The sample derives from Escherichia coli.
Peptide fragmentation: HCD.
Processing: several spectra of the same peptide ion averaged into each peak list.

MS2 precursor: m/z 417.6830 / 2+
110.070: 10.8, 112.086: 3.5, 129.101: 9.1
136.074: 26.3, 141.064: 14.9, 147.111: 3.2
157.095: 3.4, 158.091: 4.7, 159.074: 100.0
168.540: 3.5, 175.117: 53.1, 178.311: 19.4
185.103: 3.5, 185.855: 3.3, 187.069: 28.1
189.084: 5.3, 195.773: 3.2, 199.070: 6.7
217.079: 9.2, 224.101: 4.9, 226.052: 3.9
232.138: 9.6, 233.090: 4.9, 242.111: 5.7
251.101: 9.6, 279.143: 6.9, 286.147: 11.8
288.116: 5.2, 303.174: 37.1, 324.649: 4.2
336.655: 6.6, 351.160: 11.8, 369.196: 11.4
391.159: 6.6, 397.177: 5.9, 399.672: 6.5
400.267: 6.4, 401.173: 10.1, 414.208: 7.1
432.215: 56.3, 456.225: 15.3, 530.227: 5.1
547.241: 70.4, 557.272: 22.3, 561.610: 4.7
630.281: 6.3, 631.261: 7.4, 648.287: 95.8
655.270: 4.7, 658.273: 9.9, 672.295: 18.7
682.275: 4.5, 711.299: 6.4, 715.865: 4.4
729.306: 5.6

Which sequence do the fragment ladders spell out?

Precursor record: m/z 417.6830 | charge 2+ | neutral mass 833.351 Da.

y ions, from the C-terminus, starting at water plus a proton (19.018):
y1 175.117: +156.099 = R
y2 303.174: +128.057 = Q
y3 432.215: +129.041 = E
y4 547.241: +115.026 = D
y5 648.287: +101.046 = T
Delta (MH+ - last y): 186.07 = perhaps W, or A + D, or E + G (order unknown)

The b ions, taken from the N-terminus, build up from a proton (1.007):
b ion 187.069: +186.062 = perhaps W, or A + D, or E + G (order unknown)
b ion 288.116: +101.047 = T

The steps fix (186.062 Da)TDEQR, where a mass stands for residues that they leave open.

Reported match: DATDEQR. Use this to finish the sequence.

186.062 Da is DA, whose residues add up to 186.064.
Calculated mass 833.352 Da; observed 833.351 Da.

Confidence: near certain
Ions assigned: 112.09 [imm. R-17] | 158.09 [y1-17] | 159.07 [a2] | 175.12 [y1] | 187.07 [b2] | 189.08 [internal TD-28] | 199.07 [internal TD-18] | 217.08 [internal TD] | 286.15 [y2-17] | 288.12 [b3] | 303.17 [y2] | 324.65 [y5^2] | 351.16 [y6-18^2] | 414.21 [y3-18] | 432.22 [y3] | 547.24 [y4] | 630.28 [y5-18] | 631.26 [y5-17] | 648.29 [y5]